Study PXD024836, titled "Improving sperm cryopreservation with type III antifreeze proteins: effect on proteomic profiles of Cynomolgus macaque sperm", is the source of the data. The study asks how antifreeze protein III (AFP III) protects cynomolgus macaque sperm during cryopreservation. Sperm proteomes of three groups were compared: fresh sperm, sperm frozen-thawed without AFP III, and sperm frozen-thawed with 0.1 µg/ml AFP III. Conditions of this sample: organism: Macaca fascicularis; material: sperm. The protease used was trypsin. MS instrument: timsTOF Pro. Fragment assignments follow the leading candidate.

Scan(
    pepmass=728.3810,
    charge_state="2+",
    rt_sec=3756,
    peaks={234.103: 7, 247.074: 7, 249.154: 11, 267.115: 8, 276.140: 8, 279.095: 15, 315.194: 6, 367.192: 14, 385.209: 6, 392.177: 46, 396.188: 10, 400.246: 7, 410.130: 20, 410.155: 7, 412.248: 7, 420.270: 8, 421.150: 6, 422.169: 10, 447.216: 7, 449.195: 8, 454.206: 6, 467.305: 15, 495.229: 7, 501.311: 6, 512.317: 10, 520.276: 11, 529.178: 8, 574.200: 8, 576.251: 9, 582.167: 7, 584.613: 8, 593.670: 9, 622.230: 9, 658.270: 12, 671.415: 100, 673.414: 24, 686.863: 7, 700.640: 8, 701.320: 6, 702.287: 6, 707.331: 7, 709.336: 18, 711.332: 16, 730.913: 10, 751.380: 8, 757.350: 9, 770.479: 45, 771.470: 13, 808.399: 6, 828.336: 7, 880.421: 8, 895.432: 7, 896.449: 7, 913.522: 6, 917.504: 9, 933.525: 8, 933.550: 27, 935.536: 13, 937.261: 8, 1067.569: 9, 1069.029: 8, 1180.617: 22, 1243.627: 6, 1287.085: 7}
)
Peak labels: {"a2": 249.154, "y3-NH3": 385.209, "b3": 392.177, "y4": 501.311, "y6": 671.415, "y7": 770.479, "y8": 933.550}
ID: IYDMYVGLVNLR (good, 90%)
Formula: C67H106N16O18S
Calculated mass: 1454.7592 Da
Explained intensity: 31%
Backbone bonds with an ion: 5 of 11
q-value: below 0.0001
Neutral mass: 1454.747 Da